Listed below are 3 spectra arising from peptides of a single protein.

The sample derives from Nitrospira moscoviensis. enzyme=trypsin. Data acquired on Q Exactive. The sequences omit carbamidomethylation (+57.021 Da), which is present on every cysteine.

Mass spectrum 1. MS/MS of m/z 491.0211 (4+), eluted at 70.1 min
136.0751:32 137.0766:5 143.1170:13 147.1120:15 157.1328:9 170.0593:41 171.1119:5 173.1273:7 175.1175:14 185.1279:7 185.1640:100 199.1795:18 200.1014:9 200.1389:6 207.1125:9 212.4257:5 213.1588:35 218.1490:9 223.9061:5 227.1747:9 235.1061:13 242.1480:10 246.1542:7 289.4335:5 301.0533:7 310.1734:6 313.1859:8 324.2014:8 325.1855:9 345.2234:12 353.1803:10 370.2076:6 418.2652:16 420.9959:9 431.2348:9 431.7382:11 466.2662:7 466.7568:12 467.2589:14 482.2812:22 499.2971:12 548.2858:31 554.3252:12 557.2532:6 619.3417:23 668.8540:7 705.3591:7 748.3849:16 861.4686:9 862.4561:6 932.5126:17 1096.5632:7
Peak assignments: y(1) (175.1175); y(2) (246.1542); y(3) (345.2234); y(4) (482.2812); y(5) (619.3417); y(5)^2 (310.1734); y(6) (748.3849); y(7) (861.4686); y(7)^2 (431.2348); y(8) (932.5126); y(8)^2 (466.7568); y(9)^2 (548.2858); y(12)^2 (668.8540); b(2) (200.1014); b(4) (370.2076); b(6) (554.3252); b(4)-NH3 (353.1803); b(5)-NH3 (466.2662); internal AGI (242.1480); internal AAGI (313.1859); imm. Y (136.0751); imm. Y iso1 (137.0766); y(8)^2 iso1 (467.2589)
Peptide: QAGILAAAGIYALEHHVAR
How sure: high, 99%

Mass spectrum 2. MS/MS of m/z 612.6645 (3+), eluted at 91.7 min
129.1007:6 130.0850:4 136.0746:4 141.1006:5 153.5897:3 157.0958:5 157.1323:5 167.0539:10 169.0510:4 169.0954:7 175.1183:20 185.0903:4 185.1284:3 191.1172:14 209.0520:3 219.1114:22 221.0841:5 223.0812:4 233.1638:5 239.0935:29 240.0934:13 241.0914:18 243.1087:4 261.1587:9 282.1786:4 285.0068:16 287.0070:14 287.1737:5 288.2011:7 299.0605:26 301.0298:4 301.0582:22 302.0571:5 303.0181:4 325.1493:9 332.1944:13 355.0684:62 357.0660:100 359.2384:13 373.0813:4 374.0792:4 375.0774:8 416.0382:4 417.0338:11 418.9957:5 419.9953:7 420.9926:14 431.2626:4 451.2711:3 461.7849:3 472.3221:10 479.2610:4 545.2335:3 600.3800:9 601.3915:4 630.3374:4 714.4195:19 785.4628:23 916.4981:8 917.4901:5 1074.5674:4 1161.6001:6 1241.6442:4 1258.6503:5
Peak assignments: y(1) (175.1183); y(2) (288.2011); y(3) (359.2384); y(4) (472.3221); y(5) (600.3800); y(6) (714.4195); y(7) (785.4628); y(8) (916.4981); y(10) (1074.5674); y(11) (1161.6001); y(12) (1258.6503); b(2) (219.1114); b(3) (332.1944); b(4) (479.2610); a(2) (191.1172); a(4) (451.2711); internal ALFV (431.2626); internal PSGTMA (545.2335)
Peptide: FALFVPSGTMANQLAIR
How sure: high, 99%

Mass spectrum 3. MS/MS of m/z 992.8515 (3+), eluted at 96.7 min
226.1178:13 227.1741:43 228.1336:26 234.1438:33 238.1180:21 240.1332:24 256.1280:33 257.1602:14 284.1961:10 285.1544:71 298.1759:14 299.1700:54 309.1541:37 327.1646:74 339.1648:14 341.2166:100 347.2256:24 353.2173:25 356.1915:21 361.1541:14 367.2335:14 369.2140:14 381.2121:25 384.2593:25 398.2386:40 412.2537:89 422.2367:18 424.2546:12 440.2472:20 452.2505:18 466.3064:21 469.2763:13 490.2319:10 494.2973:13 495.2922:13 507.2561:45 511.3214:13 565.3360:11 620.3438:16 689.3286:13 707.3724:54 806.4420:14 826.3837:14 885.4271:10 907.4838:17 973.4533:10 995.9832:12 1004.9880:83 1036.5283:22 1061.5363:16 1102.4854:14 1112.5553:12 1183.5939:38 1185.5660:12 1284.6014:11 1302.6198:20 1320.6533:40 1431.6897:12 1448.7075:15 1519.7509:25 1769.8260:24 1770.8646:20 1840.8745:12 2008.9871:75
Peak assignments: y(2) (234.1438); y(3) (347.2256); y(4) (507.2561); y(5) (620.3438); y(6) (707.3724); y(7) (806.4420); y(8) (907.4838); y(9) (1036.5283); y(10) (1183.5939); y(11) (1320.6533); y(12) (1448.7075); y(13) (1519.7509); y(15) (1769.8260); y(15)^2 (885.4271); y(16) (1840.8745); y(18) (2008.9871); y(18)^2 (1004.9880); y(19)^2 (1061.5363); b(2) (227.1741); b(3) (341.2166); b(4) (412.2537); b(5) (511.3214); y(4)-NH3 (490.2319); y(12)-NH3 (1431.6897); y(18)-H2O^2 (995.9832); b(5)-NH3 (494.2973); b(6)-NH3 (565.3360); a(4) (384.2593); internal LN (228.1336); internal PAA (240.1332); internal NAV (285.1544); internal LNA (299.1700); internal PAAS (327.1646); internal LPAA (353.2173); internal NAVA (356.1915); internal SLC (361.1541); internal LNAV (398.2386)
Peptide: LLNAVAATTLPAASYAQHFETVSLCLSK
How sure: high, 99%

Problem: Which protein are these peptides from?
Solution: L-allo-threonine aldolase (ltaA, A0A0K2GAZ3).

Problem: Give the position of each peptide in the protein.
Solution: FALFVPSGTMANQLAIR (51-67), LLNAVAATTLPAASYAQHFETVSLCLSK (172-199), QAGILAAAGIYALEHHVAR (233-251).

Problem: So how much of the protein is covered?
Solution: 19% of the sequence (64 out of 343 residues).